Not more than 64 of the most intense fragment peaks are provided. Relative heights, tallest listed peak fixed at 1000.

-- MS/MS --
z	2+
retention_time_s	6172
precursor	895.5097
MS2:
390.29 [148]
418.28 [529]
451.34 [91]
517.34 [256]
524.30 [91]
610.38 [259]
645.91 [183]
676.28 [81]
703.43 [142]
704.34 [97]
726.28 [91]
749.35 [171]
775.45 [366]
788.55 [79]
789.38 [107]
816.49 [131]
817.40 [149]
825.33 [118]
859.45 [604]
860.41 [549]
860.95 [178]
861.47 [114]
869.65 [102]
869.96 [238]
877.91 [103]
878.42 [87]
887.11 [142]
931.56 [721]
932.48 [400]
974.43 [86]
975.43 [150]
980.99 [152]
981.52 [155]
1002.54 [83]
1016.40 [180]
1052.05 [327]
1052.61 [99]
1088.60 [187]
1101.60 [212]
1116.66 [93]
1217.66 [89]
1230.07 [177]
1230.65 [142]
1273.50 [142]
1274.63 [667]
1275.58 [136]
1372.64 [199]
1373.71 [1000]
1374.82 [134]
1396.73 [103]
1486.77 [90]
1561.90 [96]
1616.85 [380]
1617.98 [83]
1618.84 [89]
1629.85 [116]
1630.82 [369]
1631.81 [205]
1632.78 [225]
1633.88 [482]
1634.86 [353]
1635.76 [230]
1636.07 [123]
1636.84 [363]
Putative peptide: (tmtpro)-IVWLDALTANVDR (prob. 99%)
Mods: a TMTpro tag on the N-terminus
Elemental formula: C75[13C]7H133N19[15N]2O23
Monoisotopic mass: 1789.0059 Da
Intensity explained: 24%
Backbone bonds with an ion: 6 of 12
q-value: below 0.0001
Stretches of unproven order: L7-R13
Ions assigned: 859.45 [y8], 974.43 [y9], 1273.50 [y11], 1372.64 [y12], 418.28 [b1], 517.34 [b2], 703.43 [b3], 816.49 [b4], 931.56 [b5], 1002.54 [b6], 390.29 [a1], 932.48 [b5 isotope]

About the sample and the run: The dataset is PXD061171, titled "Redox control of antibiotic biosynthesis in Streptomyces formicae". The biological material was derived from Streptomyces formicae. Conditions of this sample: material: whole-cell biomass; medium: SFM agar; time: 5 days growth. Digested with trypsin. Fragmentation by CID; spectra measured on Orbitrap Eclipse. Fragment m/z values are accurate only to about 0.5.